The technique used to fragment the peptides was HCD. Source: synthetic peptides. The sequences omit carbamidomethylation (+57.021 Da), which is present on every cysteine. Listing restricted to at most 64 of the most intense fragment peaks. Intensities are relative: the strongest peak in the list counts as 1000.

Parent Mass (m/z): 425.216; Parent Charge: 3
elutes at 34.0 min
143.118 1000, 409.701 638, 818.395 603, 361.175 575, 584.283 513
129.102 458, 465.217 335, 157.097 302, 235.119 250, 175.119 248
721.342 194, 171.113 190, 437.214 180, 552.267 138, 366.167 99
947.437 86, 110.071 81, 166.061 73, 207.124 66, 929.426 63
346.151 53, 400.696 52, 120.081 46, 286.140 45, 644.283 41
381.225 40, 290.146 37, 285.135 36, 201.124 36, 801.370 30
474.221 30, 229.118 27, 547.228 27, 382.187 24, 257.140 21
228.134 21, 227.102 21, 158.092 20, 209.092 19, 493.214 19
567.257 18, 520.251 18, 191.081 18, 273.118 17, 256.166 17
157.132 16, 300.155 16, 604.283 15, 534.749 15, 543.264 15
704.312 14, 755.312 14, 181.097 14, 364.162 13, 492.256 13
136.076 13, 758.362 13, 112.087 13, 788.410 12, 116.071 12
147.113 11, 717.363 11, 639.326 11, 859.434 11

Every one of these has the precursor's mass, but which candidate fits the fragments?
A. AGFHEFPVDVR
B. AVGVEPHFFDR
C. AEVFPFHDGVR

B

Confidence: confident
Fragment annotation: {"y1": 175.119, "y2": 290.146, "y3": 437.214, "y4": 584.283, "y5": 721.342, "y5++": 361.175, "y6": 818.395, "y6++": 409.701, "y7": 947.437, "y7++": 474.221, "y9++": 552.267, "b2": 171.113, "b3": 228.134, "y1-NH3": 158.092, "y2-NH3": 273.118, "y4-NH3": 567.257, "y5-NH3": 704.312, "y6-NH3": 801.370, "y6-H2O++": 400.696, "y7-H2O": 929.426, "y7-H2O++": 465.217, "y9-H2O++": 543.264, "a2": 143.118, "internal VG-CO": 129.102, "internal VG": 157.097, "internal VE-CO": 201.124, "internal PH-CO": 207.124, "internal EP-H2O": 209.092, "internal EP": 227.102, "internal VE": 229.118, "internal PH": 235.119, "internal VGV": 256.166, "internal HF-CO": 257.140, "internal HF": 285.135, "internal GVE": 286.140, "internal EPH-H2O": 346.151, "internal EPH": 364.162, "internal PHF": 382.187, "internal HFFD": 547.228, "internal PHFFD": 644.283, "Imm-H": 110.071, "Imm-R-NH3": 112.087, "Imm-F": 120.081}